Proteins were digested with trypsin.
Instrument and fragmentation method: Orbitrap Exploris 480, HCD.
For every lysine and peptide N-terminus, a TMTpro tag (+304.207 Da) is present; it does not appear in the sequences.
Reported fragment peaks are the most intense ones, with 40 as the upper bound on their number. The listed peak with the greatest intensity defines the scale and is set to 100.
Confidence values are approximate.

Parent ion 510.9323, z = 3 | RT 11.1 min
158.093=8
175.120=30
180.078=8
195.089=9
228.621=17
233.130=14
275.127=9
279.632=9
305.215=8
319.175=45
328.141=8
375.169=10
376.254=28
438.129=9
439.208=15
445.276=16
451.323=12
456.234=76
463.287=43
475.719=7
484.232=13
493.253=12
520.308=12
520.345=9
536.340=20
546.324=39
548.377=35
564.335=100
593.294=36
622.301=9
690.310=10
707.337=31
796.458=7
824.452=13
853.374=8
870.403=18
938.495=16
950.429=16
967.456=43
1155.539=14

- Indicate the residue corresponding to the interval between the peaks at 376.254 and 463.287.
  Between the peaks lies a gap of 87.033, matching serine (S), for which the residue mass is 87.032.

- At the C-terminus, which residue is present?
  R = arginine.

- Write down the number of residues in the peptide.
  It has 11 residues.

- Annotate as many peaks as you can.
  - 564.335: b3+
- 456.234: y4+
- 319.175: y3+
- 967.456: y8+
- 463.287: b2+
- 546.324: b3-H2O+
- 593.294: y5+
- 707.337: y6+
- 175.120: y1+
- 376.254: b1+
- 536.340: a3+
- 870.403: y7+
- 228.621: y4++
- 950.429: y8-NH3+
- 938.495: b6+
- 445.276: b2-H2O+
- 439.208: y4-NH3+
- 1155.539: y10+
- 824.452: b5+
- 484.232: y8++
- 690.310: y6-NH3+
- 375.169: internal PYN
- 195.089: internal HG
- 275.127: internal HH
- 305.215: whole tag
- 158.093: y1-NH3+
- 853.374: y7-NH3+
- 475.719: y8-NH3++
- 796.458: a5+

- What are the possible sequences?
  ASTPYNHHGSR
Conf.: 0.99

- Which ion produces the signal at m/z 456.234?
  m/z 456.234 corresponds to y4+, i.e. the last 4 residues (HGSR), charge 1+.

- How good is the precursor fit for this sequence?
  Compared with the calculated m/z (510.9293), the error amounts to +5.9 ppm.

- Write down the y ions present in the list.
  y1, y3, y4, y5, y6, y7, y8 and y10.